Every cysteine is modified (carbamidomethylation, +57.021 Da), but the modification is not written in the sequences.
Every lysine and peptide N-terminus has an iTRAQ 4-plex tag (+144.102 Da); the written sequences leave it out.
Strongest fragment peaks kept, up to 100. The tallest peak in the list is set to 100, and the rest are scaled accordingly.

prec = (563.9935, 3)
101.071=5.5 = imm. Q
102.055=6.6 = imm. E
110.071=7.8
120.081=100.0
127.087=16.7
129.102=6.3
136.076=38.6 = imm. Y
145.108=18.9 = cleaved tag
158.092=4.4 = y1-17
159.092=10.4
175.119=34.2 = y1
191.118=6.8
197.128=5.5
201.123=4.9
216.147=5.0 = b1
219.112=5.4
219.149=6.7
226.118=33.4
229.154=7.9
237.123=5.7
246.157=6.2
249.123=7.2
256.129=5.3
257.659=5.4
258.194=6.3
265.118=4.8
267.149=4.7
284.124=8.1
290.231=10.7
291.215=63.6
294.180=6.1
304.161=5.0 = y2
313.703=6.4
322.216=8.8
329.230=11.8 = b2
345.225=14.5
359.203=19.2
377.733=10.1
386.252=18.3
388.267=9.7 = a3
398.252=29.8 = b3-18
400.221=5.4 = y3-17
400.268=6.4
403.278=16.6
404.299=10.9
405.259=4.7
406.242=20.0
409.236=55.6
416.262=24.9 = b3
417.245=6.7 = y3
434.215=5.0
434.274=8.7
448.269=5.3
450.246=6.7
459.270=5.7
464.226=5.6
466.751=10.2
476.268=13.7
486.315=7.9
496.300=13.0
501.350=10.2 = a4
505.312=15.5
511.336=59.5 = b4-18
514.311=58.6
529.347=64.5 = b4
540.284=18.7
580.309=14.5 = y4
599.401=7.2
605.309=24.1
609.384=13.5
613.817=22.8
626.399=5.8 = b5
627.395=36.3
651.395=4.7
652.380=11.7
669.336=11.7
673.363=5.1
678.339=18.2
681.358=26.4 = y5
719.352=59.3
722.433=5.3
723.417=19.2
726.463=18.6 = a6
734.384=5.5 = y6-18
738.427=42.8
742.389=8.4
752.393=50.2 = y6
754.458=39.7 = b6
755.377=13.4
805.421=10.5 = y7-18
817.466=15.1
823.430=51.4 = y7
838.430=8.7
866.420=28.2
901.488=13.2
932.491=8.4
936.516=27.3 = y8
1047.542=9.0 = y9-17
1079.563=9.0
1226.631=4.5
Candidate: ALSLPQLAATYLER
Confidence: 99%
Formula: C74[13C]3H128N19[15N]O22
Theoretical neutral mass: 1688.9583 Da
Explained intensity: 35%
Bonds covered: 13 of 13
Source protein: RIKEN cDNA 1700013G24 gene (1700013G24Rik, Q9DAC6)
Position in protein: 155-168
Measured neutral mass: 1688.959 Da

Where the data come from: The sample was sourced from Mus musculus. Sample conditions: material: sperm; itraq mix: Cmtm4 knockout and wild type. Digested with trypsin. Instrument of acquisition: Q Exactive.